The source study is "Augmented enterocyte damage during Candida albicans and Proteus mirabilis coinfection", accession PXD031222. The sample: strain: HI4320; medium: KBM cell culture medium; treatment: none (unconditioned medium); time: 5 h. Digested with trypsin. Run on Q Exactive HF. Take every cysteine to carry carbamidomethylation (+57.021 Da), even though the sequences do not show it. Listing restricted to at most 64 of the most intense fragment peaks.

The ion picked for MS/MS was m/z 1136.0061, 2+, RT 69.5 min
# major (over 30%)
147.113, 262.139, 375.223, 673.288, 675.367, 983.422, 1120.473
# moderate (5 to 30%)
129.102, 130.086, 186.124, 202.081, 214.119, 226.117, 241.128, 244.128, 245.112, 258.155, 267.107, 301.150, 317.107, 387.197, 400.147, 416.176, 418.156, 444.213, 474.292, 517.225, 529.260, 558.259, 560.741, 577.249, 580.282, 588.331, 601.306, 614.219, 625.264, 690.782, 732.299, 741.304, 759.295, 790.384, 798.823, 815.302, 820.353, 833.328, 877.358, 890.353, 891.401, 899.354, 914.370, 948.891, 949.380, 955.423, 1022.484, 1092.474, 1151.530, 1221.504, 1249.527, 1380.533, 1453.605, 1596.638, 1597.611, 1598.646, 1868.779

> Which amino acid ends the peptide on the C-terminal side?
Lysine, symbol K.

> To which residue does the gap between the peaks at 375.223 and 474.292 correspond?
gap=99.069; residue=valine (V); residue mass=99.068

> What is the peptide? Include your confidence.
TREGNDFYHEMTDSNVLDK
Confidence: 99%

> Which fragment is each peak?
129.10: y1-H2O, 130.09: y1-NH3, 147.11: y1, 186.12: internal NV-CO, 202.08: internal SN, 214.12: internal NV, 241.13: b2-NH3, 244.13: y2-H2O, 245.11: y2-NH3, 258.16: b2, 262.14: y2, 267.11: internal HE, 301.15: internal SNV, 317.11: internal DSN, 375.22: y3, 387.20: b3, 416.18: internal DSNV, 418.16: internal TDSN, 444.21: b4, 474.29: y4, 558.26: b5, 560.74: b9++, 588.33: y5, 625.26: b10++, 673.29: b6, 675.37: y6, 690.78: b11++, 732.30: b12-H2O++, 741.30: b12++, 790.38: y7, 798.82: b13++, 820.35: b7, 833.33: b14-H2O++, 890.35: b15-H2O++, 899.35: b15++, 948.89: b16++, 955.42: a8, 983.42: b8, 1022.48: y9, 1120.47: b9, 1151.53: y10, 1249.53: b10, 1596.64: b13

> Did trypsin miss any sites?
Yes: after R2 (1 in all).

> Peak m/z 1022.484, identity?
m/z 1022.484 = y9; the last 9 residues (MTDSNVLDK), charge 1+.

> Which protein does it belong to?
ATP synthase subunit beta (atpD, B4F0E7, Proteus mirabilis), residues 184 to 202.

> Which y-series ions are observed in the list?
y1, y2, y3, y4, y5, y6, y7, y9 and y10.